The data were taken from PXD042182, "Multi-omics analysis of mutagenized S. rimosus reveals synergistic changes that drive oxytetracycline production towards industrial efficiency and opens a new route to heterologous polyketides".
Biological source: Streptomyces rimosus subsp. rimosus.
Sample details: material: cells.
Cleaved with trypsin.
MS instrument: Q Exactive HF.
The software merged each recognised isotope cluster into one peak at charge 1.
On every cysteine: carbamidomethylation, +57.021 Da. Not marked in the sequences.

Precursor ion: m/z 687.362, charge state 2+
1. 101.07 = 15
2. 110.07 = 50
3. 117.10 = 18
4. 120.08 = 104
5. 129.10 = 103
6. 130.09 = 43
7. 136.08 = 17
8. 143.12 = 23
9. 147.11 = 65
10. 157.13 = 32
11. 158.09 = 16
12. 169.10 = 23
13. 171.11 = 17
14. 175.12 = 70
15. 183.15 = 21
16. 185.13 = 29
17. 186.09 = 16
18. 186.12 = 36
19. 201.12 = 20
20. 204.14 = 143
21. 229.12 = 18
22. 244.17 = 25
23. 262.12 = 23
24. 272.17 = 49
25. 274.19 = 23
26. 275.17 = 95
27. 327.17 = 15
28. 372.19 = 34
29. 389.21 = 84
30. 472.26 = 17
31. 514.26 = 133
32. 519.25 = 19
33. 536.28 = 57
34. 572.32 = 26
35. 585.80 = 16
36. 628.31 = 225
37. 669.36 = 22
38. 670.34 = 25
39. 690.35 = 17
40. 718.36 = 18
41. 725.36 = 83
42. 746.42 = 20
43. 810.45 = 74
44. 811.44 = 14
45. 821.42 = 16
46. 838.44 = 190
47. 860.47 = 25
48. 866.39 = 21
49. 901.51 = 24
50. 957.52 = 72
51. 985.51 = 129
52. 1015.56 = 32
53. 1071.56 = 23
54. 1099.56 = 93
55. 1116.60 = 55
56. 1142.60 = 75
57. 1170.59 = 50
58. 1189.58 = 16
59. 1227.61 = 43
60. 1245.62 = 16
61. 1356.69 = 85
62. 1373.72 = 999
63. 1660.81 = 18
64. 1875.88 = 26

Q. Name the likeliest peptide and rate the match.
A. RLEDNPLFNAGK
Certainty: 0.99
Lower-ranked matches: none

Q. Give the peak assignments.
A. Imm-F 120.08 | y1-H2O 129.10 | y1-NH3 130.09 | y1 147.11 | internal NA-CO 158.09 | internal NA 186.09 | y2-H2O 186.12 | y2 204.14 | internal FN 262.12 | y3 275.17 | y4-NH3 372.19 | y4 389.21 | internal NPLF 472.26 | b4 514.26 | y5 536.28 | b10^2 585.80 | b5 628.31 | b6 725.36 | y7 746.42 | a7 810.45 | b7-NH3 821.42 | b7 838.44 | y8 860.47 | a8 957.52 | b8 985.51 | a9 1071.56 | b9 1099.56 | a10 1142.60 | b10 1170.59 | b11 1227.61 | p 1373.72

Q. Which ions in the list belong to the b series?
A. b4, b5, b6, b7, b8, b9, b10 and b11.

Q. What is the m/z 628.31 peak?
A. Ion: b5. m/z: 628.31. Corresponds to the first 5 residues (RLEDN), charge 1+.

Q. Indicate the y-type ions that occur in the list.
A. y1, y2, y3, y4, y5, y7 and y8.

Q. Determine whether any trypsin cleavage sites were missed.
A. The chain stayed uncut after R1, which makes 1.